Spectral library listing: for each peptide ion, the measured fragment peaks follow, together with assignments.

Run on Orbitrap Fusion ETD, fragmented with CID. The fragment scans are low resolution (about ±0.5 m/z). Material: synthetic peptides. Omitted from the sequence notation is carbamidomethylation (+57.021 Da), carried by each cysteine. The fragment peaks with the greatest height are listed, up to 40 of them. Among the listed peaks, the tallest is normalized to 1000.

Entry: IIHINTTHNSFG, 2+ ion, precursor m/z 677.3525
<pre>
364.21,192 (b3+)
477.42,137 (b4+)
499.26,129
522.97,131 (b9++)
555.48,224
557.38,222
564.30,833 (y10++)
566.39,543 (b10++)
602.30,134
606.28,131
613.33,209
617.04,236
620.44,132
624.68,135
625.91,319
628.94,142
631.03,588
633.31,152
634.70,239
639.89,517 (b11++)
641.12,211
645.38,305
649.29,260
655.19,250
656.30,216
658.46,202
659.40,952
660.38,326
662.44,163 (y6+)
665.44,190
668.13,1000 (precursor-H2O++)
668.91,945
712.92,260
770.51,322
793.17,139
852.04,319
877.30,243 (y8+)
887.57,239
930.41,147 (b8+)
990.46,168 (y9+)
</pre>
Probability correct: 99%

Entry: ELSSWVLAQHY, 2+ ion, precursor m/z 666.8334
<pre>
319.16,167 (y2+)
336.10,132
447.27,150 (y3+)
449.17,213
501.21,126 (y4-NH3+)
518.26,1000 (y4+)
519.30,163 (y4+ isotope)
536.29,240
564.46,140
567.30,429
576.34,246 (b10++)
581.48,151
585.32,307 (b5-H2O+)
592.36,172
600.86,110
603.31,185 (b5+)
611.10,139
631.32,875 (y5+)
632.31,155 (y5+ isotope)
634.24,106
638.38,250
639.52,159
648.36,513
649.35,511
655.04,183
657.58,759 (precursor-H2O++)
658.32,274
684.35,389 (b6-H2O+)
702.40,132 (b6+)
730.42,531 (y6+)
731.36,146 (y6+ isotope)
797.40,451 (b7-H2O+)
815.45,267 (b7+)
868.38,224 (b8-H2O+)
869.33,108 (b8-H2O+ isotope)
886.43,131 (b8+)
915.73,106
916.47,246 (y7+)
1003.46,111 (y8+)
1090.48,265 (y9+)
</pre>
Probability correct: 99%